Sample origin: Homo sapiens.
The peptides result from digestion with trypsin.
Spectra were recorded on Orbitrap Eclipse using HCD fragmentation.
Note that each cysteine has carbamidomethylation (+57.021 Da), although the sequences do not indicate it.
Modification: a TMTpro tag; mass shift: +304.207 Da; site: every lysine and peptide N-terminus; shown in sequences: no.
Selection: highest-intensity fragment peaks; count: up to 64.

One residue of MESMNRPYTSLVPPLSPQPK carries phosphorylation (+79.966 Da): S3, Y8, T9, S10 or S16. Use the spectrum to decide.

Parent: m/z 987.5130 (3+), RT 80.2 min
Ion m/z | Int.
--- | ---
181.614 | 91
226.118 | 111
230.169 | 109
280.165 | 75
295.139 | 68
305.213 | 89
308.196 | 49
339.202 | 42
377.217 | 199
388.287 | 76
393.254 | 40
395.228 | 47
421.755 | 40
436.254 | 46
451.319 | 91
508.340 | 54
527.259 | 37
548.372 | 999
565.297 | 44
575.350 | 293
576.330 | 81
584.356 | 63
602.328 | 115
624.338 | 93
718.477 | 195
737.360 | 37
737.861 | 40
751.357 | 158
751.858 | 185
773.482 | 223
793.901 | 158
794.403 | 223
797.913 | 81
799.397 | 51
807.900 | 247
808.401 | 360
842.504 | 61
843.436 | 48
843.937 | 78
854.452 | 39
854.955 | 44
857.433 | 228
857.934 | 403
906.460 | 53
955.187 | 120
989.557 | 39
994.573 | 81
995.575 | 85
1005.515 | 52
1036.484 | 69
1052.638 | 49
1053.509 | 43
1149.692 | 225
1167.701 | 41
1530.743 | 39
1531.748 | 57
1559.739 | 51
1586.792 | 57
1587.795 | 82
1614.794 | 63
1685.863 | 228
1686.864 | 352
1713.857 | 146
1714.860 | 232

b10++ at 751.357, b11++ at 807.900 and b12++ at 857.433: consistent with S16, not with S10. When tested against b10++ at 751.357, b11++ at 807.900 and b12++ at 857.433, the placement at S16 holds and the placement at T9 does not. With the modification on S16 there is a fit to b10++ at 751.357, b11++ at 807.900 and b12++ at 857.433; with it on Y8 there is not. The peptide is MESMNRPYTSLVPPLS[Phospho]PQPK, with the modification on S16.

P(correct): 99%
Ion assignments: 451.319 = y1 | 548.372 = y2 | 773.482 = y4 | 624.338 = y8++ | 436.254 = b1 | 565.297 = b2 | 1053.509 = b6 | 527.259 = b6++ | 751.357 = b10++ | 1614.794 = b11 | 807.900 = b11++ | 1713.857 = b12 | 857.433 = b12++ | 842.504 = y5-H3PO4 | 421.755 = y5-H3PO4++ | 1052.638 = y7-H3PO4 | 1149.692 = y8-H3PO4 | 575.350 = y8-H3PO4++ | 1036.484 = b6-NH3 | 1586.792 = a11 | 1685.863 = a12 | 226.118 = internal PQ | 308.196 = internal PPL | 305.213 = intact tag | 751.858 = b10++ isotope | 808.401 = b11++ isotope | 857.934 = b12++ isotope | 1587.795 = a11 isotope | 1686.864 = a12 isotope | 1714.860 = b12 isotope